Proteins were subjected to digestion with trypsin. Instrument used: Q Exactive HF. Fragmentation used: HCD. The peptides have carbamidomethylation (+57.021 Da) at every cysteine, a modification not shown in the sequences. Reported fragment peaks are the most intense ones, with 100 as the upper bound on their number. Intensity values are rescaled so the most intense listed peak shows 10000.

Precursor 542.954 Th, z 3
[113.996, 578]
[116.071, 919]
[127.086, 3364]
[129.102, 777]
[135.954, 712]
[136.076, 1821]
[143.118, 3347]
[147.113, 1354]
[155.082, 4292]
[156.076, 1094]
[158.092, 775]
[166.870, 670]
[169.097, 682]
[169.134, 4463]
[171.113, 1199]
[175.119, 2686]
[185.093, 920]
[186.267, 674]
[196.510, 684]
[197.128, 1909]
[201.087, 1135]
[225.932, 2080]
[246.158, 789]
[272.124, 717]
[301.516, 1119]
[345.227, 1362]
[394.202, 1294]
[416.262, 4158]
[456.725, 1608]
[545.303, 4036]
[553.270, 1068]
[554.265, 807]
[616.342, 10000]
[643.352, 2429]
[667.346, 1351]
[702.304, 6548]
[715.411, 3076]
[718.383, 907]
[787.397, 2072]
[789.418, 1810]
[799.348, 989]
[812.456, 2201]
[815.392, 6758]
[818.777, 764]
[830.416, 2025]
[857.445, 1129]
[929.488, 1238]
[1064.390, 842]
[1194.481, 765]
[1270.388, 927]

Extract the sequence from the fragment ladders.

The precursor at m/z 542.954, charge 3+, has a neutral mass of 1625.840 Da.

y ladder, starting at 19.018 for water plus a proton, read from the C-terminus:
y1 175.119: +156.101 = R
y2 246.158: +71.039 = A
y3 345.227: +99.069 = V
y4 416.262: +71.035 = A
y5 545.303: +129.041 = E
y6 616.342: +71.039 = A
y7 715.411: +99.069 = V
y8 812.456: +97.045 = P
The last y ion falls 814.39 short of MH+, which corresponds to unidentified residues

Starting from a proton (1.007), the b series reads from the N-terminus:
b(n) 702.304: +701.297 = unidentified residues
b(n) 815.392: +113.088 = L/I

Together the steps give [701.297 Da]LPVAEAVAR, with each open stretch written as its mass. Read L as L or I.

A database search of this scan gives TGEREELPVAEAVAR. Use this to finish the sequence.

TGEREE accounts for the 701.297 gap (calc. 701.298).
Calculated mass 1625.837 Da; observed 1625.840 Da.

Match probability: 99%
Fragment matches: 616.342 is y6, 815.392 is b7, 702.304 is b6, 169.134 is int PV-CO, 416.262 is y4, 545.303 is y5, 143.118 is int VA-CO, 715.411 is y7, 175.119 is y1, 812.456 is y8, 787.397 is a7, 197.128 is int PV, 456.725 is b8^2, 345.227 is y3, 171.113 is int VA, 201.087 is int AE, 246.158 is y2, 158.092 is y1-NH3, 272.124 is int AEA